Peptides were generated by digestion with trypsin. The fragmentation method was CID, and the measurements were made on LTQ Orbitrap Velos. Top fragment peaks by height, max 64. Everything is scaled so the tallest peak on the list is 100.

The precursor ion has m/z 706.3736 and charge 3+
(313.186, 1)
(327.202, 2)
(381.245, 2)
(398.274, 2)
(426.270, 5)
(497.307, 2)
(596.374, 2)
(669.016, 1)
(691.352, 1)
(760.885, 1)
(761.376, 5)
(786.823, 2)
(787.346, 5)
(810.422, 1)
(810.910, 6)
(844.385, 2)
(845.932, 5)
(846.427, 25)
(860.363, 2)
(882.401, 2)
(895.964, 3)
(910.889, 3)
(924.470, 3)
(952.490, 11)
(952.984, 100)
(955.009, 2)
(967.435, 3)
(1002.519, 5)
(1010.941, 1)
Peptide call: IVGGVAVIN(+0.98)VGAATETEMKEK [0.70]
Precursor neutral mass: 2116.099 Da
Peak identities: 313.19: int(VGGV); 327.20: b4; 398.27: a5; 426.27: b5; 497.31: b6; 596.37: b7; 761.38: y14 2+; 810.91: y15 2+; 846.43: y16 2+; 895.96: y17 2+; 924.47: y18 2+; 952.98: y19 2+; 1002.52: y20 2+